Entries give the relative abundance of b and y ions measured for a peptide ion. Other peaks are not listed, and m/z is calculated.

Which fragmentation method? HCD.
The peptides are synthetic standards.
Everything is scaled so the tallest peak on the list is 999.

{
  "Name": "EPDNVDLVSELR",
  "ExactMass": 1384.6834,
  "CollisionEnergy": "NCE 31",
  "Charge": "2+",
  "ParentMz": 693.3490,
  "ions": [[175.119, 80, "y1"], [288.203, 190, "y2"], [417.246, 60, "y3"], [456.173, 20, "b4"], [504.278, 470, "y4"], [555.241, 20, "b5"], [603.346, 380, "y5"], [628.828, 40, "y11^2"], [716.430, 350, "y6"], [831.457, 999, "y7"], [930.525, 200, "y8"], [1044.568, 70, "y9"], [1159.595, 80, "y10"]]
}

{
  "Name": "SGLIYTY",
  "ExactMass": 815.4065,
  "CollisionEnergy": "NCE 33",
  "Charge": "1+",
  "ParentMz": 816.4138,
  "ions": [[145.061, 10, "b2"], [182.081, 60, "y1"], [258.145, 999, "b3"], [283.129, 200, "y2"], [371.229, 260, "b4"], [446.192, 50, "y3"], [534.292, 40, "b5"], [635.340, 30, "b6"]]
}

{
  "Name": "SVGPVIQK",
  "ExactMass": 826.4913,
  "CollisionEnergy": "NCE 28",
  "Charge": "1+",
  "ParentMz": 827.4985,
  "ions": [[275.171, 320, "y2"], [388.255, 569, "y3"], [440.250, 320, "b5"], [553.334, 270, "b6"], [584.377, 320, "y5"], [641.398, 999, "y6"], [681.393, 110, "b7"]]
}

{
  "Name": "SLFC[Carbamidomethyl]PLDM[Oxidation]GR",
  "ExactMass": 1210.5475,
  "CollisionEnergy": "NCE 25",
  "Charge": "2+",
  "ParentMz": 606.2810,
  "ions": [[201.123, 230, "b2"], [232.140, 10, "y2"], [348.192, 180, "b3"], [352.673, 80, "y6^2"], [379.176, 40, "y3"], [432.689, 250, "y7^2"], [494.203, 50, "y4"], [506.223, 260, "y8^2"], [508.222, 100, "b4"], [562.765, 10, "y9^2"], [607.287, 30, "y5"], [704.340, 999, "y6"], [864.370, 280, "y7"], [1011.439, 160, "y8"]]
}

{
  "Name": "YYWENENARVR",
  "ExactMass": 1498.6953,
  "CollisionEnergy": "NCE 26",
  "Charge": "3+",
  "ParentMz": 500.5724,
  "ions": [[327.134, 50, "b2"], [429.731, 50, "y7^2"], [494.252, 140, "y8^2"], [587.292, 999, "y9^2"], [668.823, 210, "y10^2"]]
}

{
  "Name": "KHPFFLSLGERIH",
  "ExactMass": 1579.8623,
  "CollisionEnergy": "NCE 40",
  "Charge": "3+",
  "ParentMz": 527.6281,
  "ions": [[156.077, 779, "y1"], [266.161, 290, "b2"], [269.161, 120, "y2"], [306.167, 50, "y5^2"], [329.179, 30, "b5^2"], [362.709, 50, "y6^2"], [363.214, 50, "b3"], [406.225, 60, "y7^2"], [425.262, 150, "y3"], [510.282, 60, "b4"], [536.301, 20, "y9^2"], [554.305, 120, "y4"], [611.326, 999, "y5"], [657.351, 150, "b5"], [658.362, 60, "y11^2"], [724.410, 370, "y6"], [770.435, 30, "b6"], [811.442, 789, "y7"], [924.526, 300, "y8"], [1071.595, 310, "y9"], [1218.663, 90, "y10"]]
}

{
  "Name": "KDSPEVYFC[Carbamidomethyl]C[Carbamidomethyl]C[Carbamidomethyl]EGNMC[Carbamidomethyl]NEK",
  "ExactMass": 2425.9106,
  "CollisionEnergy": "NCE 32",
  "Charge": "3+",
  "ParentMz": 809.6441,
  "ions": [[147.113, 190, "y1"], [244.129, 100, "b2"], [276.155, 110, "y2"], [331.161, 200, "b3"], [390.198, 300, "y3"], [483.732, 40, "b8^2"], [550.229, 529, "y4"], [557.257, 200, "b5"], [651.223, 70, "y10^2"], [656.325, 939, "b6"], [681.269, 340, "y5"], [731.238, 150, "y11^2"], [795.312, 220, "y6"], [819.388, 969, "b7"], [852.334, 999, "y7"], [966.457, 430, "b8"], [981.376, 460, "y8"], [1126.487, 160, "b9"], [1141.407, 390, "y9"], [1301.438, 250, "y10"], [1461.468, 40, "y11"]]
}

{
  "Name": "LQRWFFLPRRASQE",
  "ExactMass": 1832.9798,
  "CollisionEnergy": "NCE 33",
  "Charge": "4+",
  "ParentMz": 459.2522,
  "ions": [[148.060, 40, "y1"], [398.251, 20, "b3"], [422.225, 30, "y7^2"], [478.767, 40, "y8^2"], [531.620, 250, "y12^3"], [552.301, 210, "y9^2"], [574.306, 999, "y13^3"], [584.330, 10, "b4"], [625.836, 90, "y10^2"], [718.875, 60, "y11^2"]]
}

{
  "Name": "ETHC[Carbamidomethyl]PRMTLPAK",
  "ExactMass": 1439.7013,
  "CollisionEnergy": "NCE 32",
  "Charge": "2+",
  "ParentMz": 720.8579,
  "ions": [[147.113, 420, "y1"], [218.150, 140, "y2"], [315.203, 999, "y3"], [368.156, 160, "b3"], [507.218, 80, "b8^2"], [528.187, 100, "b4"], [563.760, 200, "b9^2"], [605.813, 340, "y10^2"], [612.287, 100, "b10^2"], [647.805, 130, "b11^2"], [656.337, 200, "y11^2"], [913.529, 420, "y8"], [1013.429, 100, "b8"], [1073.559, 340, "y9"], [1126.513, 549, "b9"], [1294.603, 170, "b11"]]
}

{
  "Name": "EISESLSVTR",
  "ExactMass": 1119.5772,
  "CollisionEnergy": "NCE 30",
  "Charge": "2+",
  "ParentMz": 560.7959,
  "ions": [[175.119, 60, "y1"], [243.134, 140, "b2"], [276.167, 150, "y2"], [330.166, 20, "b3"], [375.235, 100, "y3"], [462.267, 400, "y4"], [546.241, 10, "b5"], [575.351, 230, "y5"], [662.383, 599, "y6"], [791.426, 190, "y7"], [878.458, 999, "y8"]]
}

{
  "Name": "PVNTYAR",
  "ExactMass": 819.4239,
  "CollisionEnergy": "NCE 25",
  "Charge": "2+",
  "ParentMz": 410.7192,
  "ions": [[175.119, 50, "y1"], [197.128, 250, "b2"], [246.156, 20, "y2"], [311.171, 50, "b3"], [409.219, 60, "y3"], [510.267, 140, "y4"], [624.310, 999, "y5"], [723.378, 370, "y6"]]
}